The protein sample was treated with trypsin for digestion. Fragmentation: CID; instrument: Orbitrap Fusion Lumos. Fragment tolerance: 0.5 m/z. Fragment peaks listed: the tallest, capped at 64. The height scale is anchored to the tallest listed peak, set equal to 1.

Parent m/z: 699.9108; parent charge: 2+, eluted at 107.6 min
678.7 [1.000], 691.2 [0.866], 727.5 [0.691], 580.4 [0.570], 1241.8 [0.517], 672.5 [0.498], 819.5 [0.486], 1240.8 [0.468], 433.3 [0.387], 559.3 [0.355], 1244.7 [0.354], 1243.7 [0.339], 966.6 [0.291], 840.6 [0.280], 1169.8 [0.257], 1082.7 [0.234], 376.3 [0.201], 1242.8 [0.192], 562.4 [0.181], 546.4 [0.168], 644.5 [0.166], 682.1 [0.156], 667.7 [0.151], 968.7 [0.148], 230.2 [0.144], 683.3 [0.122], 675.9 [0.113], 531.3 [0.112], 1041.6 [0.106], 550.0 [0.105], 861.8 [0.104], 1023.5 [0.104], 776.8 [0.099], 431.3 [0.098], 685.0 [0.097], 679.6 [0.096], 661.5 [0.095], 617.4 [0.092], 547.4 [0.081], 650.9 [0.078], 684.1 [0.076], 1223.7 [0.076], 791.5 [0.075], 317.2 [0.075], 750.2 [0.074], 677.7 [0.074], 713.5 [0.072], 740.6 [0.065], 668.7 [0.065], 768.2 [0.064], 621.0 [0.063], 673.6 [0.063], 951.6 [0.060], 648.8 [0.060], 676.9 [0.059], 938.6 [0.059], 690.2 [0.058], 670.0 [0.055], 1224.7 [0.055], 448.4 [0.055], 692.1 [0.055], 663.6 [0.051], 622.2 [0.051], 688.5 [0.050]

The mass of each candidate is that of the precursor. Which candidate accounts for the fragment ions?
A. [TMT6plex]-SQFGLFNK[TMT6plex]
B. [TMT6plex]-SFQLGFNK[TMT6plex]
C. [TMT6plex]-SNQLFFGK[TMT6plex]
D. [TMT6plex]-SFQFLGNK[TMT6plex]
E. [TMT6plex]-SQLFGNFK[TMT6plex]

C, peptide [TMT6plex]-SNQLFFGK[TMT6plex]. For the b and y ions, the match counts are 5 for A, 4 for B, 14 for C, 5 for D and 4 for E.

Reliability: 0.99
Matched peaks: {"376.3": "y1", "433.3": "y2", "580.4": "y3", "727.5": "y4", "840.6": "y5", "968.7": "y6", "1082.7": "y7", "317.2": "b1", "431.3": "b2", "559.3": "b3", "672.5": "b4", "819.5": "b5", "966.6": "b6", "1023.5": "b7", "562.4": "y3-H2O", "951.6": "y6-NH3", "531.3": "a3", "644.5": "a4", "791.5": "a5", "938.6": "a6", "691.2": "prec-H2O^2", "673.6": "b4 isotope"}